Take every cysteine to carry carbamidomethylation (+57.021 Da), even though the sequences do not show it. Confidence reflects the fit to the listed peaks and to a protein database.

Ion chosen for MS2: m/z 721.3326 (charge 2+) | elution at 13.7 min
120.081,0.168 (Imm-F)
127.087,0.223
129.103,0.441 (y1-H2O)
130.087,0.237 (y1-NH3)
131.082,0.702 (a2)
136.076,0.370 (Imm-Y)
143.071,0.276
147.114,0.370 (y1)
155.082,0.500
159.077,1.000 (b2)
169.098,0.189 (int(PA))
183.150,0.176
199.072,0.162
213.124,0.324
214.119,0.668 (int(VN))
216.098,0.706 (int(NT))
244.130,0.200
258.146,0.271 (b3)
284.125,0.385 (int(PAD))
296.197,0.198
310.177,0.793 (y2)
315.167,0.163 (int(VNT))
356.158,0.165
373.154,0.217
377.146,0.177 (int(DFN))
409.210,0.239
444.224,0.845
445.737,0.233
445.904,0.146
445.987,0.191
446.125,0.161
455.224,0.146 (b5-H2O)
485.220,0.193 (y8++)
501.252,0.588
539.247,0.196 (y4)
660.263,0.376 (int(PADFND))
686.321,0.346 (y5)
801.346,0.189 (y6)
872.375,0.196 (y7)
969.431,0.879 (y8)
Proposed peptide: SAVNTPADFNDYK
Match confidence: 99%
Theoretical neutral mass: 1440.6521 Da
Precursor mass error: -1.0 ppm
Backbone bonds with an ion: 9 of 12
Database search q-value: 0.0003
Neutral mass: 1440.651 Da
Order not fixed by the main ion series: S1-A2, N4-T5, N10-D11

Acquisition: Protease: trypsin. Fragmentation: HCD; instrument: Q Exactive.